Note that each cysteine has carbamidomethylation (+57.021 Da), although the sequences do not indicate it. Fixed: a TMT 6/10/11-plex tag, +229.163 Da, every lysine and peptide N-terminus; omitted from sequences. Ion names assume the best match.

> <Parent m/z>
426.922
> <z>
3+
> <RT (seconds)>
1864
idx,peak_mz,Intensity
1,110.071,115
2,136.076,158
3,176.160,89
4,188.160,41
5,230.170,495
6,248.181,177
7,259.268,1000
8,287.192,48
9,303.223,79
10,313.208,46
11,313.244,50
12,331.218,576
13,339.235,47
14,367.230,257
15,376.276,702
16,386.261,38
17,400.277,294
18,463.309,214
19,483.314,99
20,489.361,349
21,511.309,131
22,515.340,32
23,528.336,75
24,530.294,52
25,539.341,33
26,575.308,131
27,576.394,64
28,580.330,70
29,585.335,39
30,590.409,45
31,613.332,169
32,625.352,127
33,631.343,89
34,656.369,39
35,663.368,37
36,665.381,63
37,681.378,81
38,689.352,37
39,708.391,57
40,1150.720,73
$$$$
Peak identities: 230.170 whole tag, 287.192 y3-NH3²⁺, 303.223 a1, 331.218 b1, 376.276 y1, 400.277 a2, 489.361 y2, 511.309 b3-CH4SO, 575.308 b3, 590.409 y3, 625.352 b4-CH4SO, 689.352 b4
Potential peptides: {"TPM(+15.99)NTLK": "almost certain, 99%"}
Elemental formula: C50[13C]8H101N11[15N]2O16S
Explained intensity: 48%
Bond coverage: 5 of 6
Organism: Bacillus subtilis
Neutral mass: 1277.744 Da
Residues whose order the peaks leave open: P2-M3

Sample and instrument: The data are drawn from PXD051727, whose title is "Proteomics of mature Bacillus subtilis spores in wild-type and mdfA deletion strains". Organism: Bacillus subtilis PY79. The sample: strain: PY79; material: mature spores; extract: high pH reversed-phase peptide fraction; fraction: 5. Digestion protease: trypsin. MS used: Orbitrap Fusion.